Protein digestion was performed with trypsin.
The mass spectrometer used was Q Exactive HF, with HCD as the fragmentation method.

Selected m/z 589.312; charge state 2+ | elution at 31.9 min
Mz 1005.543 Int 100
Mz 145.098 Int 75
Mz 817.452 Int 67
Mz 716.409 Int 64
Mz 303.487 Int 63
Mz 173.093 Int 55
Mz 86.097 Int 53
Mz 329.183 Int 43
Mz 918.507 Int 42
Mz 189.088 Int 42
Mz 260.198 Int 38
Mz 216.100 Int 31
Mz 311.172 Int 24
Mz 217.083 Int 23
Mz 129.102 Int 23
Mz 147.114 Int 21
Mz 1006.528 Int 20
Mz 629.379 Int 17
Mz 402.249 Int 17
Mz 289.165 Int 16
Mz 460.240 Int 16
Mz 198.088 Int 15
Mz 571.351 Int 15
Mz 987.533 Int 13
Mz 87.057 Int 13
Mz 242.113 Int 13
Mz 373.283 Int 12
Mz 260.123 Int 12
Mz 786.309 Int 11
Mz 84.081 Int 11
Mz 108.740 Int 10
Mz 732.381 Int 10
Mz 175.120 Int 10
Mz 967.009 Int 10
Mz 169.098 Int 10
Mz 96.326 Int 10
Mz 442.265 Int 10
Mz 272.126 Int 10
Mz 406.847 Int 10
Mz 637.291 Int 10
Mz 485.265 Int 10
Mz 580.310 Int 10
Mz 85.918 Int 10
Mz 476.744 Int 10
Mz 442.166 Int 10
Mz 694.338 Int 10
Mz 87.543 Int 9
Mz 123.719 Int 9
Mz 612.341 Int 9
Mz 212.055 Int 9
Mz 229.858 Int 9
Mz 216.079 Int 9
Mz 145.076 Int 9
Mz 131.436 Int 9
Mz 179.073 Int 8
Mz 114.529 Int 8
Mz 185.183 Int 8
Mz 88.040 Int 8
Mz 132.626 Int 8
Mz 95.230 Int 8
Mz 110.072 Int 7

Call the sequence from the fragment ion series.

At charge 2+, a precursor m/z of 589.312 gives a neutral mass of 1176.609 Da.

Here is the y series, read from the C-terminus and starting from water plus a proton (19.018):
y1 175.120: +156.102 = R
y2 289.165: +114.045 = N
y3 402.249: +113.084 = L/I
y5 629.379: +227.130 = maybe A + R, or L/I + N, or Q + V; order not shown
y6 716.409: +87.030 = S
y7 817.452: +101.043 = T
y8 918.507: +101.055 = T
y9 1005.543: +87.036 = S
Intact peptide (MH+) less the final y ion: 172.07 = maybe A + T; order not shown

Starting from a proton (1.007), the b series reads from the N-terminus:
b2 173.093: +172.086 = maybe A + T; order not shown
b3 260.123: +87.030 = S

Putting the steps together: [172.086]STTS[227.130]LNR. This is not a full sequence. L is written for L/I.

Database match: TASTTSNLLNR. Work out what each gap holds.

TA accounts for the 172.086 gap (calc. 172.085).
NL accounts for the 227.130 gap (calc. 227.127).
Its calculated mass is 1176.610 Da, and the precursor gives 1176.609.

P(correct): 0.99
Marked peaks:
- y9, 1005.543
- a2, 145.098
- y7, 817.452
- y6, 716.409
- b2, 173.093
- immonium L/I, 86.097
- y8, 918.507
- int. ST, 189.088
- y5, 629.379
- y3, 402.249
- y2, 289.165
- y9-H2O, 987.533
- immonium N, 87.057
- b3-H2O, 242.113
- b3, 260.123
- y1, 175.120
- precursor-H2O²⁺, 580.310
- y5-NH3, 612.341